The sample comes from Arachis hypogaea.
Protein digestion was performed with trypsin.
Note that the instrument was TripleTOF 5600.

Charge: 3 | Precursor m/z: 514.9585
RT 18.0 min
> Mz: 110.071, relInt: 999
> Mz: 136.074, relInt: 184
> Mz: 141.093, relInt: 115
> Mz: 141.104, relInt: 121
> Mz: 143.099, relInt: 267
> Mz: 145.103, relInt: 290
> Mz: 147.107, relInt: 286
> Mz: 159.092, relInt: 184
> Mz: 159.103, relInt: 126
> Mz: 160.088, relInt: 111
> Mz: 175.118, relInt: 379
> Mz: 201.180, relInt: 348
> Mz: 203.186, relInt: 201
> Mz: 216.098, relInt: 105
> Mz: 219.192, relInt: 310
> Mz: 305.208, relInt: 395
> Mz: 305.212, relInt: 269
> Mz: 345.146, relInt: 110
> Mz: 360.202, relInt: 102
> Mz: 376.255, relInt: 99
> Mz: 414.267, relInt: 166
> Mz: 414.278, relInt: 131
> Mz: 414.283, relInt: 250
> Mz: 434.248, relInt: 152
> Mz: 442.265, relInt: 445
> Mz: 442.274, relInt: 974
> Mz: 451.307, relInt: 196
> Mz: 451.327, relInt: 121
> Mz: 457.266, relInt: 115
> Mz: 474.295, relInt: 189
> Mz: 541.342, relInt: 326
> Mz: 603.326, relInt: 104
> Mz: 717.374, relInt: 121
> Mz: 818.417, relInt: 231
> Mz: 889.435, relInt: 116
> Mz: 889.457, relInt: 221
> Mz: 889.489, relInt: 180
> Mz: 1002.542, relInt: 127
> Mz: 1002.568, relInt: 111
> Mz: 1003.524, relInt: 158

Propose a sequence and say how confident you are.
* (+304.21)-HVLATNEWLR (prob. 99%)

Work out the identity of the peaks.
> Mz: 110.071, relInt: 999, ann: Imm-H
> Mz: 136.074, relInt: 184, ann: ?
> Mz: 141.093, relInt: 115, ann: ?
> Mz: 141.104, relInt: 121, ann: ?
> Mz: 143.099, relInt: 267, ann: ?
> Mz: 145.103, relInt: 290, ann: ?
> Mz: 147.107, relInt: 286, ann: ?
> Mz: 159.092, relInt: 184, ann: Imm-W
> Mz: 159.103, relInt: 126, ann: ?
> Mz: 160.088, relInt: 111, ann: ?
> Mz: 175.118, relInt: 379, ann: y1
> Mz: 201.180, relInt: 348, ann: ?
> Mz: 203.186, relInt: 201, ann: ?
> Mz: 216.098, relInt: 105, ann: internal TN
> Mz: 219.192, relInt: 310, ann: ?
> Mz: 305.208, relInt: 395, ann: ?
> Mz: 305.212, relInt: 269, ann: intact tag
> Mz: 345.146, relInt: 110, ann: ?
> Mz: 360.202, relInt: 102, ann: ?
> Mz: 376.255, relInt: 99, ann: ?
> Mz: 414.267, relInt: 166, ann: ?
> Mz: 414.278, relInt: 131, ann: a1
> Mz: 414.283, relInt: 250, ann: ?
> Mz: 434.248, relInt: 152, ann: ?
> Mz: 442.265, relInt: 445, ann: ?
> Mz: 442.274, relInt: 974, ann: b1
> Mz: 451.307, relInt: 196, ann: ?
> Mz: 451.327, relInt: 121, ann: ?
> Mz: 457.266, relInt: 115, ann: ?
> Mz: 474.295, relInt: 189, ann: ?
> Mz: 541.342, relInt: 326, ann: b2
> Mz: 603.326, relInt: 104, ann: y4
> Mz: 717.374, relInt: 121, ann: y5
> Mz: 818.417, relInt: 231, ann: y6
> Mz: 889.435, relInt: 116, ann: ?
> Mz: 889.457, relInt: 221, ann: y7
> Mz: 889.489, relInt: 180, ann: ?
> Mz: 1002.542, relInt: 127, ann: y8
> Mz: 1002.568, relInt: 111, ann: ?
> Mz: 1003.524, relInt: 158, ann: ?

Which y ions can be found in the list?
y1, y4, y5, y6, y7 and y8.

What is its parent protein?
NADH:ubiquinone reductase (non-electrogenic) (Ahy_A08g039735, A0A445BX45), residues 391 to 400; it is shared, with other genes numbering 1.

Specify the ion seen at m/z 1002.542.
Ion y8 is the peak at m/z 1002.542: the last 8 residues (LATNEWLR), charge 1+.